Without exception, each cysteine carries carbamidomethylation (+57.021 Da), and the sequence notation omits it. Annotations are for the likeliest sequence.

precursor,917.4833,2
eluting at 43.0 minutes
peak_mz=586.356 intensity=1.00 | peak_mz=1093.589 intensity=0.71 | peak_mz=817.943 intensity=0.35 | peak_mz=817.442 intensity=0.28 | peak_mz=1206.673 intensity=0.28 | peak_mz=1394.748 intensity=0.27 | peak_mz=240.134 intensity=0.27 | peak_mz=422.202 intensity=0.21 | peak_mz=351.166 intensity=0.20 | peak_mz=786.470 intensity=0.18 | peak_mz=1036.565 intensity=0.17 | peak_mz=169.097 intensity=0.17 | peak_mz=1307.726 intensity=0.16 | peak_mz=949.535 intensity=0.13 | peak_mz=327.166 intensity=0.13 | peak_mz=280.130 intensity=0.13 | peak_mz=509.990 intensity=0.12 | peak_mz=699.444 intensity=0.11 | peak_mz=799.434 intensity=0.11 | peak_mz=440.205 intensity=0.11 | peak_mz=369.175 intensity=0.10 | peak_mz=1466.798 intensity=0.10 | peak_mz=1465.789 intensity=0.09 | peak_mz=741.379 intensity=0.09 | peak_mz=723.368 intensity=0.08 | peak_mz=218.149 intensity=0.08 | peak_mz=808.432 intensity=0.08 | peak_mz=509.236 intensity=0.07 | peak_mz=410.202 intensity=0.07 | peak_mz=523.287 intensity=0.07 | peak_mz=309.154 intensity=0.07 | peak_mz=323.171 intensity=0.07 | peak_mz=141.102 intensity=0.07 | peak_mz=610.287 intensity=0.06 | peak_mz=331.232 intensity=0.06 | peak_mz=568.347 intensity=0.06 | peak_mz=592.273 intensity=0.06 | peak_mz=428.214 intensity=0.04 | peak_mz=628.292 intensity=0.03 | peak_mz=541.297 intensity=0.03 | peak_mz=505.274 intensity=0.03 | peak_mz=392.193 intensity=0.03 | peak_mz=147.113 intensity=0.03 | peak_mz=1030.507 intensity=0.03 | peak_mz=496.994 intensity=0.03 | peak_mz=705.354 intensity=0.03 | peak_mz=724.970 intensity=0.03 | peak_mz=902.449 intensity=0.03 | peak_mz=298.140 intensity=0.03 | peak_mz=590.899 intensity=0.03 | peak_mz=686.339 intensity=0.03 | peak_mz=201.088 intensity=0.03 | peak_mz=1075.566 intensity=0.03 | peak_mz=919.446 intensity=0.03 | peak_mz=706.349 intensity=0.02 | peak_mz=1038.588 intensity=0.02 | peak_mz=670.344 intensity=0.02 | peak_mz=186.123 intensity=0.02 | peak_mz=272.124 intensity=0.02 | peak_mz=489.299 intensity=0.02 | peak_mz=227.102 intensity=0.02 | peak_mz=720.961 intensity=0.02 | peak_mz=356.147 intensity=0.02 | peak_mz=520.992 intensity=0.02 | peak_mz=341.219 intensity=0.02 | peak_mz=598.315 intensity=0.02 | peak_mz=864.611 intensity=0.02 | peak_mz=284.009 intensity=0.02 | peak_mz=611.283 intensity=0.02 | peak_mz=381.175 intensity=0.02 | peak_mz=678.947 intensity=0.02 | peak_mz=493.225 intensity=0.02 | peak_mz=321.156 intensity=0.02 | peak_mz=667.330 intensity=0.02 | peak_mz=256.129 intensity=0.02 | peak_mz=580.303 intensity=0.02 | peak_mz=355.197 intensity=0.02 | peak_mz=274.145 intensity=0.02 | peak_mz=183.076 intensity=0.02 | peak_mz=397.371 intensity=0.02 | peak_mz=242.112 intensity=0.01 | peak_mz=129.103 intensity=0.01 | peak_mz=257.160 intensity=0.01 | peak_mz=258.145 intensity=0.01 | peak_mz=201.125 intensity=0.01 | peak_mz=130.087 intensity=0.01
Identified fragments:
y6+: 586.36
y11+: 1093.59
y17++ 13C: 817.94
y17++: 817.44
y12+: 1206.67
y14+: 1394.75
internal APA: 240.13
b5-H2O+: 422.20
b4-H2O+: 351.17
y8+: 786.47
y10+: 1036.57
internal AP: 169.10
y13+: 1307.73
y9+: 949.54
internal PAAS: 327.17
b3-H2O+: 280.13
y7+: 699.44
b4+: 369.18
y15+ 13C: 1466.80
y15+: 1465.79
b8+: 741.38
b8-H2O+: 723.37
y2+: 218.15
y17-H2O++: 808.43
b6-H2O+: 509.24
internal AP-CO: 141.10
b7-H2O+: 610.29
y3+: 331.23
y6-H2O+: 568.35
internal PAAST: 428.21
b7+: 628.29
internal PAASTL: 541.30
y1+: 147.11
b3+: 298.14
b2+: 201.09
y11-H2O+: 1075.57
y5+: 489.30
internal PGT: 256.13
internal SLPG: 355.20
b2-H2O+: 183.08
y1-H2O+: 129.10
internal LGS: 258.15
y2-NH3+: 201.13
y1-NH3+: 130.09
Putative peptide: EAPAASTLGSYSLPGTLAK
Posterior probability: 99%
Other candidates: nothing close
PTMs: none
Theoretical neutral mass: 1832.9520 Da
Error: +0.0 ppm
Explained intensity: 81%
Cleavages seen: 16 of 18
Protein's organism: Homo sapiens
Precursor neutral mass: 1832.952 Da
Order taken from the database: E1-A2, G15-T16

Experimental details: Sampled organism(s): Homo sapiens. Ion dissociation was performed by HCD.